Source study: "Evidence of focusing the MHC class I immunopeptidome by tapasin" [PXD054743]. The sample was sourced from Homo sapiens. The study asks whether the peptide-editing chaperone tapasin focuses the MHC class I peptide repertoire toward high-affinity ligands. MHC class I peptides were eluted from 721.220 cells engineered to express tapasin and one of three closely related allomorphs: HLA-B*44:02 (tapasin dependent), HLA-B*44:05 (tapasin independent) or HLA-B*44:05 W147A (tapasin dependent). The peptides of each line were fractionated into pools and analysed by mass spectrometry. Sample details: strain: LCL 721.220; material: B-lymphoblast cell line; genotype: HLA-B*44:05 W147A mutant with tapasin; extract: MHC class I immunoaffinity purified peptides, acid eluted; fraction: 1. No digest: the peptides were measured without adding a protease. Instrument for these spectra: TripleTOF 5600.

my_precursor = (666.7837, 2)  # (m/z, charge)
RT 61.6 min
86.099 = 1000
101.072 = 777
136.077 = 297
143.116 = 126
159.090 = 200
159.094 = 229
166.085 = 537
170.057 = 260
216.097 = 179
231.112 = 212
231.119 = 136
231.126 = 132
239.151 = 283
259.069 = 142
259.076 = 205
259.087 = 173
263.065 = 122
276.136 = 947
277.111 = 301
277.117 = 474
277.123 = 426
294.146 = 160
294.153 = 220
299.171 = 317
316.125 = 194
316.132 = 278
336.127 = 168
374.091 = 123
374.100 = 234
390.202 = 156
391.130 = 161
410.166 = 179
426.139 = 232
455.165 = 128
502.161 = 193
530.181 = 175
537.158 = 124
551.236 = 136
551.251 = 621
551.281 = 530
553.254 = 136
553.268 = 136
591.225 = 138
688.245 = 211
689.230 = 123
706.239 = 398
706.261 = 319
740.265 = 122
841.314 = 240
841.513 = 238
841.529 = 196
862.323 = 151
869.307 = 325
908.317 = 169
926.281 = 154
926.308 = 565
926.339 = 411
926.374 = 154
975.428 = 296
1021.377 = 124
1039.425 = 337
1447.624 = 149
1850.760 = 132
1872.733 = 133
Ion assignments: {"imm L/I": 86.099, "imm Q": 101.072, "imm Y": 136.077, "imm W": 159.090, "y1": 166.085, "y2-H2O": 276.136, "y2-NH3": 277.117, "y2": 294.146, "int GLQ": 299.171, "b2": 316.132, "y3-NH3": 390.202, "int QM[+15.9949]D": 391.130, "b4": 591.225, "b5-H2O": 688.245, "b5-NH3": 689.230, "b5": 706.261, "b6": 869.307, "b7-H2O": 908.317, "b7": 926.339, "b8-CH4SO": 975.428, "b8": 1039.425}
Top hit: WEQM[+15.9949]DYGLQF [confident, 99%]
Precursor mass error: +2.7 ppm; Matched intensity: 45%; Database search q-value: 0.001; Taxon: Homo sapiens; Precursor neutral mass: 1331.553 Da